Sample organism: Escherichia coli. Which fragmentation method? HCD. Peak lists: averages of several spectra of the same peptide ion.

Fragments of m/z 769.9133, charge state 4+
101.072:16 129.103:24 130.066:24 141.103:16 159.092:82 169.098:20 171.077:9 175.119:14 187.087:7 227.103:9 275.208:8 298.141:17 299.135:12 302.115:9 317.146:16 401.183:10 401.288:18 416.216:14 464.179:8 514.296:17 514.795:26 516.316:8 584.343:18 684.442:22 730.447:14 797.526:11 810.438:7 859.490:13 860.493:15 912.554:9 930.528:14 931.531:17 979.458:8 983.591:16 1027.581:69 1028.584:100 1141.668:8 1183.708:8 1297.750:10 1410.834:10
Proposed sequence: TGKPVTPEAENAADWVLNSLADLPQAIKK
Estimated confidence: probable, 90%
Elemental formula: C137H222N36O44
Monoisotopic mass: 3075.6241 Da
Intensity explained: 36%
Backbone bonds with an ion: 10 of 28
Assignments:
Q immonium: 101.072
y1-H2O+: 129.103
W immonium: 159.092
y2+: 275.208
internal-PEA: 298.141
internal-DWV: 401.183
b6+: 584.343
y6+: 684.442
y7+: 797.526
b8+: 810.438
y8+: 912.554
y9+: 983.591
y11+: 1183.708
y12+: 1297.750
y13+: 1410.834